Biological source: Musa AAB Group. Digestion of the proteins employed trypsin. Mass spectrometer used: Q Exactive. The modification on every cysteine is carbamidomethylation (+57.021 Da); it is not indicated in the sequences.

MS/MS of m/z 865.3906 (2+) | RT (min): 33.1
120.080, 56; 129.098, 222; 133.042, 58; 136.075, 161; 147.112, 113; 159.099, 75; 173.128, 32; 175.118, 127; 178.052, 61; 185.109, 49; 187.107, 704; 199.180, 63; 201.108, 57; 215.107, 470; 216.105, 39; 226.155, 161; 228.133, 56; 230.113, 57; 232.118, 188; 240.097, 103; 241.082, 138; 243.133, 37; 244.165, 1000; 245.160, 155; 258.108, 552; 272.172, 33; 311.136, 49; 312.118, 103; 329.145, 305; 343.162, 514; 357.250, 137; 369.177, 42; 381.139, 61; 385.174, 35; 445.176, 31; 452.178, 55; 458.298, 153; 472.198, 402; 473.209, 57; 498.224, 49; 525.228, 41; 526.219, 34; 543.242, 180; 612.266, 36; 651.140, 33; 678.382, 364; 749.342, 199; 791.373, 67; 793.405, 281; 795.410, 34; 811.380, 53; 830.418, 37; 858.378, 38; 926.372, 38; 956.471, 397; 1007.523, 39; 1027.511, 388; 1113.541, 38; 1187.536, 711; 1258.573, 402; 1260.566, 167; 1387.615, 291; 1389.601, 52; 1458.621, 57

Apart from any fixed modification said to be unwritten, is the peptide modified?
No reportable modification.

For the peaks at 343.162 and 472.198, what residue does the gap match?
The two peaks differ by 129.036; this matches glutamate (E), residue mass 129.043.

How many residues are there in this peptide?
15 residues in total.

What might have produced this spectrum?
DVQEACAYDGYTLPK, 99%

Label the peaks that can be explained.
mz,ion
133.042,imm(C(cam))
136.075,imm(Y)
147.112,y1
187.107,a2
226.155,y2-H2O
228.133,int VQ
230.113,int QE-CO
240.097,int QE-H2O
244.165,y2
258.108,int QE
311.136,int QEA-H2O
329.145,int QEA
343.162,b3
357.250,y3
458.298,y4
472.198,b4
525.228,b5-H2O
526.219,b5-NH3
543.242,b5
678.382,y6
749.342,y13-H2O++
793.405,y7
956.471,y8
1027.511,y9
1187.536,y10
1258.573,y11
1387.615,y12

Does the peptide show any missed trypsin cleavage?
The peptide contains none.